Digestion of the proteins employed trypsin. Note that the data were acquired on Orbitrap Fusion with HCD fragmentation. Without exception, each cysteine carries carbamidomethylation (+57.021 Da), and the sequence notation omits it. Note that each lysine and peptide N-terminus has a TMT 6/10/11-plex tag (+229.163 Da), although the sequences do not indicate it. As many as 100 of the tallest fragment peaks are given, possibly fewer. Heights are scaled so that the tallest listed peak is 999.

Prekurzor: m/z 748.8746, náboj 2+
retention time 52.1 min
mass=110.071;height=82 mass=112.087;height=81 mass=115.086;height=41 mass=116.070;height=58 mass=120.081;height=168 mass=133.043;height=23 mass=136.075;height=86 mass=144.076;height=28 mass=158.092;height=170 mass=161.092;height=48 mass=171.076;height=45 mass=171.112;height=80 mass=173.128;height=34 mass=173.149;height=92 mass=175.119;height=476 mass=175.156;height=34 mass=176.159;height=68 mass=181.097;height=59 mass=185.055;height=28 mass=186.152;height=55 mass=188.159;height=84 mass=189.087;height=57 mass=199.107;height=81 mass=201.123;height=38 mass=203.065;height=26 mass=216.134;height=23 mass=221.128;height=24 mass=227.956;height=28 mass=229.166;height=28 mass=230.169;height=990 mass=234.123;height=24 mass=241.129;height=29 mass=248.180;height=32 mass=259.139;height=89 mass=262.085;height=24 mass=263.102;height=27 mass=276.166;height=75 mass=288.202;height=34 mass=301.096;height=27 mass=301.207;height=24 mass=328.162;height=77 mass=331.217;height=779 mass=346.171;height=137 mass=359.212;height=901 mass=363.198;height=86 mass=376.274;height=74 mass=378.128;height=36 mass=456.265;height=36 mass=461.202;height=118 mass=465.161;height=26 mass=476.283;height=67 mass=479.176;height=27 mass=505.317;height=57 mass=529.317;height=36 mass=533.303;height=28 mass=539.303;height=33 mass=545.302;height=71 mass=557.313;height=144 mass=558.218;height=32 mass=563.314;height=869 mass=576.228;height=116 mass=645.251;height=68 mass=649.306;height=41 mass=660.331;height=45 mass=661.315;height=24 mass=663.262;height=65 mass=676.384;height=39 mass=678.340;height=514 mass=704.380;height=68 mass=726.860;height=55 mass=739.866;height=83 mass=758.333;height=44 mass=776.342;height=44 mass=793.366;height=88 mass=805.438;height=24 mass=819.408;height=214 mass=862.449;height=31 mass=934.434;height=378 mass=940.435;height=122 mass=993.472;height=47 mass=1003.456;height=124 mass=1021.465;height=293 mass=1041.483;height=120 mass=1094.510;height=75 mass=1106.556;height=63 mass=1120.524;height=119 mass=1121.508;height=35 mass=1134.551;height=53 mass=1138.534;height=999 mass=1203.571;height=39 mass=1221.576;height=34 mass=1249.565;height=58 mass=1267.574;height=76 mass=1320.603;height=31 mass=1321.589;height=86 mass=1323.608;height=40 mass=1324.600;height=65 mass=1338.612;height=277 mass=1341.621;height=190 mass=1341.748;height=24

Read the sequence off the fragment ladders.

The neutral mass calculated from the precursor m/z 748.8746 and charge 2+ is 1495.735 Da.

Reading the y ions from the C-terminus, with water plus a proton (19.018) as the start:
y1 175.119: +156.101 = R
y2 276.166: +101.047 = T
y3 363.198: +87.032 = S
y4 476.283: +113.085 = L/I
y5 563.314: +87.031 = S
y6 678.340: +115.026 = D
y7 793.366: +115.026 = D
y8 940.435: +147.069 = F
y9 1041.483: +101.048 = T
y10 1138.534: +97.051 = P
Interval from the last y ion to the full peptide (MH+): 358.21 = E with the terminal +229.16

Reading from the N-terminal end, the b series starts at a proton (1.007):
b1 359.212: +358.205 = E with the terminal +229.16
b2 456.265: +97.053 = P
b3 557.313: +101.048 = T
b4 704.380: +147.067 = F
b5 819.408: +115.028 = D
b6 934.434: +115.026 = D
b7 1021.465: +87.031 = S
b8 1134.551: +113.086 = L/I
b9 1221.576: +87.025 = S
Going from the last b ion to the whole peptide (MH+ minus water): 257.16 = possibly R + T (order not shown)

We match the spectrum to EPTFDDSISTR, calculated mass 1495.736 Da. The masses do not tell L from I, so that choice is not read from the ladders.

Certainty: near certain, 99%
Ions assigned: y1 +R at 175.119, y2 +T at 276.166, y3 +S at 363.198, y4 +I at 476.283, y5 +S at 563.314, y6 +D at 678.340, y7 +D at 793.366, y8 +F at 940.435, y9 +T at 1041.483, y10 +P at 1138.534, b1 +E at 359.212, b2 +P at 456.265, b3 +T at 557.313, b4 +F at 704.380, b5 +D at 819.408, b6 +D at 934.434, b7 +S at 1021.465, b8 +I at 1134.551, b9 +S at 1221.576, y1-NH3 at 158.092, y2-NH3 at 259.139, y3-NH3 at 346.171, y5-H2O at 545.302, y6-H2O at 660.331, y6-NH3 at 661.315, y7-NH3 at 776.342, y10-H2O at 1120.524, y10-NH3 at 1121.508, b3-H2O at 539.303, b7-H2O at 1003.456, b9-H2O at 1203.571, a1 at 331.217, a3 at 529.317, a4 at 676.384, a7 at 993.472, a8 at 1106.556, precursor-H2O 2+ at 739.866, ST-CO internal at 161.092, ST-H2O internal at 171.076, PT-CO internal at 171.112, SI-CO internal at 173.128, PT-H2O internal at 181.097, DS-H2O internal at 185.055, ST internal at 189.087, PT internal at 199.107, SI internal at 201.123, DS internal at 203.065, FD internal at 263.102, FDD internal at 378.128, PTFD internal at 461.202, FDDS internal at 465.161, TFDD internal at 479.176, PTFDD internal at 576.228, PTFDDS internal at 663.262, imm. R-NH3 at 112.087, imm. F at 120.081, tag ion at 230.169